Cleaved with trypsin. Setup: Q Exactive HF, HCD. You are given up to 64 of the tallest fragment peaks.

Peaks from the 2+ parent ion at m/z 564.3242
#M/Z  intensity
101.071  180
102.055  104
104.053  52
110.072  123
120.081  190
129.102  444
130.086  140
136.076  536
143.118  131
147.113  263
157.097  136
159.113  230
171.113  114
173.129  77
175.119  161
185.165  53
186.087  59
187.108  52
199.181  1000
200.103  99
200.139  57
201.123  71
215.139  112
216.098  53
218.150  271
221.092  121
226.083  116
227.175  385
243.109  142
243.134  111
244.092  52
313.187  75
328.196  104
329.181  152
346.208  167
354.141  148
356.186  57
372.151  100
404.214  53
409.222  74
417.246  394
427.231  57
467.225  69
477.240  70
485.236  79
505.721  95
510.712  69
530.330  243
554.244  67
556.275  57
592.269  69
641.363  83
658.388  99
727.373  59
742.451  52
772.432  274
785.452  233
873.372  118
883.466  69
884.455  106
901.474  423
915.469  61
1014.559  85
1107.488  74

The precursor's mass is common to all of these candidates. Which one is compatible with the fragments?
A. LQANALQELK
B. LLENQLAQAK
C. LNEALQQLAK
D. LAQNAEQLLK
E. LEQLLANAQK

B fits best. Matching the b and y ions to the spectrum gives 4 for A, 10 for B, 3 for C, 4 for D and 4 for E.

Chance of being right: 99%
Matched peaks:
- Imm-Q, 101.071
- Imm-E, 102.055
- y1-H2O, 129.102
- y1-NH3, 130.086
- y1, 147.113
- a2, 199.181
- int AQ, 200.103
- y2-H2O, 200.139
- y2-NH3, 201.123
- int LE-CO, 215.139
- int EN-CO, 216.098
- y2, 218.150
- int EN-H2O, 226.083
- b2, 227.175
- int NQ, 243.109
- int LE, 243.134
- int EN, 244.092
- int QLA, 313.187
- y3-H2O, 328.196
- y3-NH3, 329.181
- y3, 346.208
- int ENQ-H2O, 354.141
- int ENQ, 372.151
- y4, 417.246
- int NQLA, 427.231
- int LENQ, 485.236
- y5, 530.330
- y6-NH3, 641.363
- y6, 658.388
- y7, 772.432
- y8-H2O, 883.466
- y8-NH3, 884.455
- y8, 901.474
- y9, 1014.559